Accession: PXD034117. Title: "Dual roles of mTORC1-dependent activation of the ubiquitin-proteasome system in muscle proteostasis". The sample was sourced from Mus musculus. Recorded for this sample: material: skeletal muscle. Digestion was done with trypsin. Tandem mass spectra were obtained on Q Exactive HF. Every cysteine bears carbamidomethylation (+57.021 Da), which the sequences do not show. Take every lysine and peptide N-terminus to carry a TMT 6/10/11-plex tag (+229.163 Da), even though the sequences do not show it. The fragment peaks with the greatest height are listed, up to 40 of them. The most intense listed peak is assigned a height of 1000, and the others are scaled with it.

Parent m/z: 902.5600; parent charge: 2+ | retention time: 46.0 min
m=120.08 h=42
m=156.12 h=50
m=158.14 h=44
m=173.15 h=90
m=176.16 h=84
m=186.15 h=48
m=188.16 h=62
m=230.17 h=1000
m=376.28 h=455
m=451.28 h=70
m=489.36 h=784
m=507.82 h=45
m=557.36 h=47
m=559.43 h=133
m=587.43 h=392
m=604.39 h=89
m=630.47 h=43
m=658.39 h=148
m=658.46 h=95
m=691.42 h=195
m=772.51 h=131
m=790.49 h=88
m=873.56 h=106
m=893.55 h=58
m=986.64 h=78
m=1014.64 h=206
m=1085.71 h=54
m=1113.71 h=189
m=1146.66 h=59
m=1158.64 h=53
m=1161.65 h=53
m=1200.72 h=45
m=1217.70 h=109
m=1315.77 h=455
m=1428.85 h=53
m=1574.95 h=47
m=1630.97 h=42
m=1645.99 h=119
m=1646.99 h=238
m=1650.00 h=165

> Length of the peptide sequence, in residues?
Residues: 10.

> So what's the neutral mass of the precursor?
That works out to 1803.105 Da: (m/z − 1.00728) × 2.

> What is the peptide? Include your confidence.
{"KANELVSDIK": 0.90}

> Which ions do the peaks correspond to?
230.17 [cleaved tag] | 376.28 [y(1)+] | 489.36 [y(2)+] | 507.82 [b(5)++] | 557.36 [b(6)++] | 559.43 [a(1)+] | 587.43 [b(1)+] | 604.39 [y(3)+] | 630.47 [a(2)+] | 658.39 [b(8)++] | 658.46 [b(2)+] | 691.42 [y(4)+] | 772.51 [b(3)+] | 790.49 [y(5)+] | 893.55 [parent-H2O++] | 986.64 [a(5)+] | 1014.64 [b(5)+] | 1085.71 [a(6)+] | 1113.71 [b(6)+] | 1146.66 [y(8)+] | 1217.70 [y(9)+] | 1315.77 [b(8)+] | 1428.85 [b(9)+]

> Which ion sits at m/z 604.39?
The ion y(3)+ gives the peak at m/z 604.39; it corresponds to the last 3 residues (DIK), charge 1+.